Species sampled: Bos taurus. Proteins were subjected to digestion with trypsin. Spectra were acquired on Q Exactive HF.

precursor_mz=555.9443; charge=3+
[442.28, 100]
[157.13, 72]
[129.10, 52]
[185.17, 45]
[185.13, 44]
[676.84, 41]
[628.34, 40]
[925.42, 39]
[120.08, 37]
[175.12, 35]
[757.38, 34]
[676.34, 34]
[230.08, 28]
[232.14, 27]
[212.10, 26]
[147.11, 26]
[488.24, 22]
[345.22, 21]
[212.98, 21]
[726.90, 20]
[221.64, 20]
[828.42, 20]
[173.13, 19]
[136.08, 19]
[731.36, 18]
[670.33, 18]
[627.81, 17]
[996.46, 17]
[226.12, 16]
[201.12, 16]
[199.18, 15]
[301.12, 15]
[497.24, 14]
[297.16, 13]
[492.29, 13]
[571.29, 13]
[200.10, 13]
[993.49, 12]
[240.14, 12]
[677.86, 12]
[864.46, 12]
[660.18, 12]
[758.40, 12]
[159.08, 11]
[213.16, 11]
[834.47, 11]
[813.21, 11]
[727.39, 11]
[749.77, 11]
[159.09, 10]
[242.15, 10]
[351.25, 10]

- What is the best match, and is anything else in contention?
  DGGAQLAGPAAEADPLGR
Assignment confidence: 0.99

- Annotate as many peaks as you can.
  442.28,y4
628.34,y6
175.12,y1
757.38,y7
230.08,b3
232.14,y2
345.22,y3
221.64,y4^2+
828.42,y8
226.12,int AGP
301.12,b4
297.16,int AGPA
240.14,int PAA
242.15,int LAG

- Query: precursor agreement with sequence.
  The theoretical m/z is 555.9445, which gives an error of -0.4 ppm.

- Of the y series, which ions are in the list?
  y1, y2, y3, y4, y6, y7 and y8.